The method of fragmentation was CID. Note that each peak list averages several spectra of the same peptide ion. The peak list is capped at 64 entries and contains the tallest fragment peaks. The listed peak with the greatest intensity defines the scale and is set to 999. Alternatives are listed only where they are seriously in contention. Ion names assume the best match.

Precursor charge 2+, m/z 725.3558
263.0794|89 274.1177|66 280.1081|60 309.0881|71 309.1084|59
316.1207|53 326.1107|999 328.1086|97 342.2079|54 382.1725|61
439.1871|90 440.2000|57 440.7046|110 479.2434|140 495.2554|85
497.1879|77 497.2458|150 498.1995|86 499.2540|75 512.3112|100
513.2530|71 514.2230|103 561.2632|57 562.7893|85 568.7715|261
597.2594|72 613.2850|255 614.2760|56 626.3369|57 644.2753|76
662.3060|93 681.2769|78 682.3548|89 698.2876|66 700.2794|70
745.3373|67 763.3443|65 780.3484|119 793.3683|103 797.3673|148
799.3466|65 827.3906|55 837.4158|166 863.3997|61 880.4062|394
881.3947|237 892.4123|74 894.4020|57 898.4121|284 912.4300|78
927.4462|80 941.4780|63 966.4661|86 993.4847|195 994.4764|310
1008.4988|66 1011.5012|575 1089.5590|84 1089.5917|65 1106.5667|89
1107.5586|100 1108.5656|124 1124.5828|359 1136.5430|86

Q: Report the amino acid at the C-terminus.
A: F (phenylalanine).

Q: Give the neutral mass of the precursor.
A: The value is 1448.697 Da, the product of (m/z − 1.00728) and 2.

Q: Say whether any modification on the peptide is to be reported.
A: Yep: carbamidomethylation on C12.

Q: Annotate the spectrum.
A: 326.1107 y2; 439.1871 y3; 837.4158 y7; 499.2540 b5; 613.2850 b6; 797.3673 b8; 898.4121 b9; 1011.5012 b10; 1124.5828 b11; 780.3484 b8-NH3; 880.4062 b9-H2O; 881.3947 b9-NH3; 993.4847 b10-H2O; 994.4764 b10-NH3; 1106.5667 b11-H2O; 1107.5586 b11-NH3; 274.1177 IC[+57.0215] internal; 1108.5656 b11-NH3 M+1

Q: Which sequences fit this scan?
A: VVGNENPSTLIC[+57.0215]F
Estimated confidence: secure, 99%

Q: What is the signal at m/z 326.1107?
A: Ion y2 is the peak at m/z 326.1107: the last 2 residues (CF), charge 1+.